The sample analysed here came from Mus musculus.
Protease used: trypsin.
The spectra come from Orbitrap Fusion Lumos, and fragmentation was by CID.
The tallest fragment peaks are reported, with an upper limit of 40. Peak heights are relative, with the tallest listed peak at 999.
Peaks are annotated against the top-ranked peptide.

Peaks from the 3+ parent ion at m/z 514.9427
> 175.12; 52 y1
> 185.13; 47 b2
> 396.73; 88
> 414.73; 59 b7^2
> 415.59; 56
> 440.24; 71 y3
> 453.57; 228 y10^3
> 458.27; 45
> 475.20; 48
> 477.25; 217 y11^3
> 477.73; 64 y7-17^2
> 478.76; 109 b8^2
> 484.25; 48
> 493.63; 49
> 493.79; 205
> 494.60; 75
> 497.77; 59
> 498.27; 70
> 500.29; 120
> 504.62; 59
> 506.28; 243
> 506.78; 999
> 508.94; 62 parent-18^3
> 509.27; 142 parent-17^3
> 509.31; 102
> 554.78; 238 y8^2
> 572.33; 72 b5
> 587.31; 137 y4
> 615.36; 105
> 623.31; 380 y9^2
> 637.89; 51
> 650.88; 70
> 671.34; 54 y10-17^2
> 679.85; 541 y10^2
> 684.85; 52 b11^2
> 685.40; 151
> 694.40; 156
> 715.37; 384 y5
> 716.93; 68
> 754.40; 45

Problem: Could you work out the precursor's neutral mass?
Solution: 1541.806 Da = 3 × (m/z − 1.00728).

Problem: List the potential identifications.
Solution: IAIHHQQQFQHR
Match probability: 0.99
Alternative assignments: none